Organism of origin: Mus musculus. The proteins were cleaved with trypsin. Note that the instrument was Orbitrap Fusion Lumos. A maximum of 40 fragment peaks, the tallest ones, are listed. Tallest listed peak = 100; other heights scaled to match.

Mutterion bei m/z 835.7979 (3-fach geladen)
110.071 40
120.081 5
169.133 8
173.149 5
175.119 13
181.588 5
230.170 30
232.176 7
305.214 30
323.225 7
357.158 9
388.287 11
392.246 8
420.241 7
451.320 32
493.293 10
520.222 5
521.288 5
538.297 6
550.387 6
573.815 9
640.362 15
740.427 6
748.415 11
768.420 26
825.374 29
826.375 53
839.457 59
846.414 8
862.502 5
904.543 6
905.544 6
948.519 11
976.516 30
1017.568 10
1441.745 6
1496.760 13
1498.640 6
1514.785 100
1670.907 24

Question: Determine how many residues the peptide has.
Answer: Length: 17 residues.

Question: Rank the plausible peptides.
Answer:
* [+304.2071]-STFQAHVAPVVC[+57.0215]PEQVK[+304.2071] [confident]

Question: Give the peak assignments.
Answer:
- imm. H, 110.071
- imm. F, 120.081
- intact tag, 305.214
- int. VC[+57.0215]P, 357.158
- b1, 392.246
- y1, 451.320
- b2, 493.293
- b7^2, 538.297
- y2, 550.387
- b8^2, 573.815
- b3, 640.362
- a4, 740.427
- b4, 768.420
- b5, 839.457
- y5, 904.543
- y5 isotope, 905.544
- a6, 948.519
- b6, 976.516